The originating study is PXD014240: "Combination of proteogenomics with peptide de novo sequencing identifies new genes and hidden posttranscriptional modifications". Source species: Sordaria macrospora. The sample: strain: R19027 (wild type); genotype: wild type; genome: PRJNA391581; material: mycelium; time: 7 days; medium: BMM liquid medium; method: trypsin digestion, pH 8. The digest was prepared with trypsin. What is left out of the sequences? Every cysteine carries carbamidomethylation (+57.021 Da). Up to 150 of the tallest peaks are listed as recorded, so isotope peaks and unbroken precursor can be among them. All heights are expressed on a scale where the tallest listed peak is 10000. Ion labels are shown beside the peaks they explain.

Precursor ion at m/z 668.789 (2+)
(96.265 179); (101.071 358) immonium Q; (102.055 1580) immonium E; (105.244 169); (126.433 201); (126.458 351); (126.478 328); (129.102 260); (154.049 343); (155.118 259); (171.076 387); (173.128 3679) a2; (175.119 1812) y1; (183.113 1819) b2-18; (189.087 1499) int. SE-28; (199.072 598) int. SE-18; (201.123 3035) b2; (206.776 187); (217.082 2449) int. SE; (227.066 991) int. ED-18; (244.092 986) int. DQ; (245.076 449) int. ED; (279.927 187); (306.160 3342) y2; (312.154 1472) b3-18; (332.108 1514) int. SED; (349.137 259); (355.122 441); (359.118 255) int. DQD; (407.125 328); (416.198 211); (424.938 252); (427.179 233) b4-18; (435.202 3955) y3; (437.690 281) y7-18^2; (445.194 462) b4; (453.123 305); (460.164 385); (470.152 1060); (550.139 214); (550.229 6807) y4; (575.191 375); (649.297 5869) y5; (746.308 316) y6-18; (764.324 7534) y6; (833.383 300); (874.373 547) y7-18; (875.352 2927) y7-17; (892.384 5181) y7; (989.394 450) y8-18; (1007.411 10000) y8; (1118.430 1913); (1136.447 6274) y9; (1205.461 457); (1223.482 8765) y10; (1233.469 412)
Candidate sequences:
1. ISEDQDVDEMR [almost certain]
Mods: none | Theoretical neutral mass: 1335.5613 Da | Intensity explained: 90% | Order taken from the database: none